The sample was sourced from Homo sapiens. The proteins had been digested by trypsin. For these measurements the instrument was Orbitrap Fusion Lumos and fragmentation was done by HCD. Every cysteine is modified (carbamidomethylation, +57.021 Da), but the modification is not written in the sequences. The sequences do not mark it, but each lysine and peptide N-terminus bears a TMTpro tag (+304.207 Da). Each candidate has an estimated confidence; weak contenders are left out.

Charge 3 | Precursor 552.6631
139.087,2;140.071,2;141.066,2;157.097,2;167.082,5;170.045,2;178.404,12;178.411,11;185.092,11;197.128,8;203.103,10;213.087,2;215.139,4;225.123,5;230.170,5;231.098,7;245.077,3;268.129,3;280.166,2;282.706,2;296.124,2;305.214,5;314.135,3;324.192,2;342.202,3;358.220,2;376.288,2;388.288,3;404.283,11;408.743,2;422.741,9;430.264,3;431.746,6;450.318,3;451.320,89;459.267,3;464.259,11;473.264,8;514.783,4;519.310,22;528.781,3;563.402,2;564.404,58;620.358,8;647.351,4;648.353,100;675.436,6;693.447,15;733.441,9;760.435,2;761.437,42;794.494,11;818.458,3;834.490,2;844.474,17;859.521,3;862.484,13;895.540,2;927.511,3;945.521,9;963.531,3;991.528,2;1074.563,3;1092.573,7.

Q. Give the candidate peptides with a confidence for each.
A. VDELTTEIK [0.99]

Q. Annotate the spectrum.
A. 185.09 int. TT-H2O, 197.13 int. LT-H2O, 203.10 int. TT, 213.09 int. TE-H2O, 215.14 int. LT, 231.10 int. TE, 245.08 int. DE, 282.71 y2^2, 305.21 tag ion, 376.29 a1, 404.28 b1, 451.32 y1, 519.31 b2, 564.40 y2, 620.36 a3, 648.35 b3, 675.44 y3-H2O, 693.45 y3, 733.44 a4, 761.44 b4, 794.49 y4, 834.49 a5, 844.47 b5-H2O, 862.48 b5, 895.54 y5, 945.52 b6-H2O, 963.53 b6, 1074.56 b7-H2O, 1092.57 b7

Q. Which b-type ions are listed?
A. b1, b2, b3, b4, b5, b6 and b7.

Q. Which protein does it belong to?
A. Centromere protein F (CENPF, P49454), residues 2836 to 2844.

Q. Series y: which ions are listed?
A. y1, y2, y3, y4 and y5.

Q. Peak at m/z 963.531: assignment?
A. Ion b6 is the peak at m/z 963.531: the first 6 residues (VDELTT), charge 1+.